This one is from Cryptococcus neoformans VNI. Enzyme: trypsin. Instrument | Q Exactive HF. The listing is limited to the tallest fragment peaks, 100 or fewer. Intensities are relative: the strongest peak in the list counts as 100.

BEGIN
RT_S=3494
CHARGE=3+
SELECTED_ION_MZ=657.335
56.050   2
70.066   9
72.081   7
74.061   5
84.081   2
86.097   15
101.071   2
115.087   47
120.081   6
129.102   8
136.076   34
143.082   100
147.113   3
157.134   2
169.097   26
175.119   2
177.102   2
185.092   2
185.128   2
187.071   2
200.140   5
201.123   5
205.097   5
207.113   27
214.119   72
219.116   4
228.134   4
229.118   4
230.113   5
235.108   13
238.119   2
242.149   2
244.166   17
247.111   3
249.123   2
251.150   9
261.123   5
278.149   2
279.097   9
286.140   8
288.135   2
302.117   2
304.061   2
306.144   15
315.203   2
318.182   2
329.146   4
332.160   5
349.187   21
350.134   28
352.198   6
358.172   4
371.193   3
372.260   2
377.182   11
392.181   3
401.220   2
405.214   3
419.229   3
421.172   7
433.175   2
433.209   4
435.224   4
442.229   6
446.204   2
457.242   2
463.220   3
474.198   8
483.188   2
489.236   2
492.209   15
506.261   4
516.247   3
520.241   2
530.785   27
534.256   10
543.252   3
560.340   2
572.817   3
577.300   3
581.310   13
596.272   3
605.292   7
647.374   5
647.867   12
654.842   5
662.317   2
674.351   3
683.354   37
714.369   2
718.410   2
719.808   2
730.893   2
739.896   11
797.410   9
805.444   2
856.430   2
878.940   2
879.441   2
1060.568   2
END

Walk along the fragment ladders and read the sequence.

The precursor is at m/z 657.335, its charge is 3+, and its neutral mass is 1968.983 Da.

The y ladder begins at 19.018 (water plus a proton) and is read from the C-terminus:
y1 147.113: +128.095 = K
y2 244.166: +97.053 = P
y3 372.260: +128.094 = K
y5 560.340: +188.080 = a gap (could be G + M, or S + T, in either order)
y6 647.374: +87.034 = S
y7 718.410: +71.036 = A
y8 805.444: +87.034 = S
y? 1060.568: +255.124 = a gap, not read here
Delta (MH+ - last y): 909.42 = a gap, not read here

b ions in order from the N-terminus, measured from a proton (1.007):
b2 143.082: +142.075 = tentatively A + A
b3 214.119: +71.037 = A
b4 377.182: +163.063 = Y
b5 492.209: +115.027 = D
b6 605.292: +113.083 = L/I
b7 662.317: +57.025 = G

Across the two ladders, b 662.317 to the complement of y 1060.568: 248.11 = a gap (could be F + T, in either order)

Together the steps give [142.075 Da]AYDLG[248.11 Da][255.124 Da]SAS[188.080 Da]KPK, with each open stretch written as its mass. I and L are not distinguished.

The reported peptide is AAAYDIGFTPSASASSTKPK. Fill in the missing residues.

- AA: calculated 142.074, observed 142.075
- FT: calculated 248.116, observed 248.11
- PSA: calculated 255.122, observed 255.124
- ST: calculated 188.080, observed 188.080
Peptide mass: 1968.979 Da (calculated).

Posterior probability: 0.99
Assigned peaks: 70.066 = imm(P), 74.061 = y1^2, 84.081 = imm(K-NH3), 86.097 = imm(L/I), 115.087 = a2, 120.081 = imm(F), 129.102 = y1-H2O, 136.076 = imm(Y), 143.082 = b2, 147.113 = y1, 177.102 = int(GF-CO), 185.092 = int(PS), 201.123 = int(DI-CO), 205.097 = int(GF), 207.113 = int(AY-CO), 214.119 = b3, 229.118 = int(DI), 230.113 = int(ASA), 235.108 = int(AY), 244.166 = y2, 249.123 = int(FT), 279.097 = int(YD), 286.140 = int(DIG), 306.144 = int(AAY), 318.182 = int(IGF), 349.187 = a4, 350.134 = int(AYD), 372.260 = y3, 377.182 = b4, 392.181 = int(YDI), 419.229 = int(IGFT), 421.172 = int(AAYD), 433.209 = int(DIGF), 463.220 = int(AYDI), 474.198 = b5-H2O, 492.209 = b5, 530.785 = y11^2, 560.340 = y5, 577.300 = a6, 581.310 = y12^2, 605.292 = b6, 647.374 = y6, 654.842 = y13^2, 662.317 = b7, 674.351 = y14-H2O^2, 683.354 = y14^2, 718.410 = y7, 730.893 = y15-H2O^2, 739.896 = y15^2, 797.410 = y16^2, 805.444 = y8, 878.940 = y17^2, 879.441 = y17^2 iso1, 1060.568 = y11